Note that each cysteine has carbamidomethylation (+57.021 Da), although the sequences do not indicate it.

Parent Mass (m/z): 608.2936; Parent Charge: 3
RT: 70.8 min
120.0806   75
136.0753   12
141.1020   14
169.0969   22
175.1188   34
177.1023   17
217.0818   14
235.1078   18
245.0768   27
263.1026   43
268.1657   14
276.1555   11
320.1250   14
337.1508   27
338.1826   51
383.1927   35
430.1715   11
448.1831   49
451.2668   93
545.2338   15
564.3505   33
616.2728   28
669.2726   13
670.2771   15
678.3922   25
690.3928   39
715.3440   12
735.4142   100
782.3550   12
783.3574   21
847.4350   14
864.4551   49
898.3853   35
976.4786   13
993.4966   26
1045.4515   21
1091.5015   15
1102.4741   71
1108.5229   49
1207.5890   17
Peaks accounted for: 175.1188 y1 +R, 338.1826 y2 +Y, 451.2668 y3 +L, 564.3505 y4 +I, 678.3922 y5 +N, 735.4142 y6 +G, 864.4551 y7 +E, 993.4966 y8 +E, 1108.5229 y9 +D, 1207.5890 y10 +V, 263.1026 b2 +FD, 320.1250 b3 +G, 448.1831 b4 +Q, 545.2338 b5 +P, 616.2728 b6 +A, 715.3440 b7 +V, 847.4350 y7-NH3, 976.4786 y8-NH3, 1091.5015 y9-NH3, 430.1715 b4-H2O, 235.1078 a2, 141.1020 int PA-CO, 169.0969 int PA, 217.0818 int DE-CO, 245.0768 int DE, 268.1657 int PAV, 383.1927 int PAVD, 120.0806 Imm-F, 136.0753 Imm-Y
ID: FDGQPAVDEEGNILYR
P(correct): 0.99
Chemical formula: C80H119N21O28; Calculated monoisotopic mass: 1821.8533 Da; Precursor mass error: +3.1 ppm; Matched intensity: 77%; Protein: Iron-sulfur cluster biosynthesis family protein (KIW84_035019, A0A9D4Y1R8); Protein positions: 311-326; Protein's organism: Pisum sativum; Measured neutral mass: 1821.859 Da

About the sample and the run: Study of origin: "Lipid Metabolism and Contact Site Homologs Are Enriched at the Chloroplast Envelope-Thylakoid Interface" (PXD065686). Origin (species): Lathyrus oleraceus. Conditions of this sample: material: chloroplast membrane fraction; extract: sucrose gradient membrane fraction, in-gel tryptic digest. Proteins were digested with trypsin. Acquisition was done on Orbitrap Eclipse.